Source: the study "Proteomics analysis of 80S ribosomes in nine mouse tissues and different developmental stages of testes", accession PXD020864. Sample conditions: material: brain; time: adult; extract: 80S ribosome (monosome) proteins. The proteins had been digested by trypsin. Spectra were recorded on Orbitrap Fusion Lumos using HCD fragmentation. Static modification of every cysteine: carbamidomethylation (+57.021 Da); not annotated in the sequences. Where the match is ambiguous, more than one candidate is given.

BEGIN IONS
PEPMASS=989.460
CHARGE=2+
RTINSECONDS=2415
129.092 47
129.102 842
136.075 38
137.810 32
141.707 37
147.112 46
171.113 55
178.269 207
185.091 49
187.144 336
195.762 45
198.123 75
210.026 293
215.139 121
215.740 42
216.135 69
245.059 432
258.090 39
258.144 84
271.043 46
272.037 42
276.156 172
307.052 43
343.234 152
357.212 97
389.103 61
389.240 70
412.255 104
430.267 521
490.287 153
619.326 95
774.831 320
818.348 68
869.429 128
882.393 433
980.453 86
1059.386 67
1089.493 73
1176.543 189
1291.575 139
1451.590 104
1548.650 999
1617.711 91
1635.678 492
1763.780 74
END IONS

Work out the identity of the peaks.
| m/z | ion |
|---|---|
| 147.112 | y1 |
| 276.156 | y2 |
| 389.240 | y3 |
| 490.287 | y4 |
| 619.326 | y5 |
| 869.429 | y7 |
| 1176.543 | y10 |
| 1291.575 | y11 |
| 1451.590 | y12 |
| 1548.650 | y13 |
| 774.831 | y13(2+) |
| 1635.678 | y14 |
| 818.348 | y14(2+) |
| 1763.780 | y15 |
| 882.393 | y15(2+) |
| 215.139 | b2 |
| 343.234 | b3 |
| 430.267 | b4 |
| 129.102 | y1-18 |
| 258.144 | y2-18 |
| 412.255 | b4-18 |
| 187.144 | a2 |
| 980.453 | parent-18(2+) |
| 185.091 | internal SP |
| 198.123 | internal KS-18 |
| 216.135 | internal KS |
| 258.090 | internal PC |
| 136.075 | Imm-Y |

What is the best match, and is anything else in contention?
TIKSPCDSGYSYETIEK [99%]

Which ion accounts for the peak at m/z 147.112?
Peak m/z 147.112 -> y1: the last residue (K), charge 1+.

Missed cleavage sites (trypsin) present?
The missed-cleavage count is 1, with no cut after K3.

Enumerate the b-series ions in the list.
b2, b3 and b4.

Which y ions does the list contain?
y1, y2, y3, y4, y5, y7, y10, y11, y12, y13, y14 and y15.